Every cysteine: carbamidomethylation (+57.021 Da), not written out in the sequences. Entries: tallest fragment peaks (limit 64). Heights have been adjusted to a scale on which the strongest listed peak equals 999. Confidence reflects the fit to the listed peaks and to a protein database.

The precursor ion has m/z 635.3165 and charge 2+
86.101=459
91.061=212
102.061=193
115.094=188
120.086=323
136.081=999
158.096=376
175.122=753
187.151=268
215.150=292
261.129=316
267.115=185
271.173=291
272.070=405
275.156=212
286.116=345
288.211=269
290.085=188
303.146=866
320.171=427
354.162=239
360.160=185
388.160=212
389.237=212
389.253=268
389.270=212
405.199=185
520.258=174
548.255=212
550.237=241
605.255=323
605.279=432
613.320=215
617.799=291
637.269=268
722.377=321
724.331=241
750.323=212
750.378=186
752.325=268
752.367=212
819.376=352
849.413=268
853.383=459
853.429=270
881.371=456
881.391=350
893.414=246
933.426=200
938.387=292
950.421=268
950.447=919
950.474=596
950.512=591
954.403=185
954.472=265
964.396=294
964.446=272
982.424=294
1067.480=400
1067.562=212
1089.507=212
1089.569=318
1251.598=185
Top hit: YRGGNGFETLR
Estimated probability: 0.99
Matched intensity: 28%; Backbone bonds with an ion: 6 of 10; Order taken from the database: Y1-R2, G3-N5, F7-E8
Marked peaks: {"b6^2": 303.15, "y1": 175.12, "y9": 950.47, "b6": 605.28, "b2": 320.17, "b8": 881.39, "int. GGNG": 286.12, "y6": 722.38, "b9": 982.42, "y2-NH3": 271.17, "b9-H2O": 964.45, "y3": 389.25, "b5": 548.26, "y9-NH3": 933.43, "b3-NH3": 360.16}

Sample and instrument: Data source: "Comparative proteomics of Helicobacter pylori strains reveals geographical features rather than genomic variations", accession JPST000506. The study profiles the whole proteomes of 7 Helicobacter pylori strains by LC-MS/MS. It searches the data against a non-redundant tryptic peptide database built from 52 sequenced H. pylori genomes, so that strains without a sequenced genome can also be analysed. Strains are clustered by proteome profile and compared with genome-based clustering, and phosphorylation sites are identified. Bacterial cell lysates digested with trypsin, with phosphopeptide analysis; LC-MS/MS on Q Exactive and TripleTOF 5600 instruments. Sample details: organism: Helicobacter pylori. Digest: trypsin.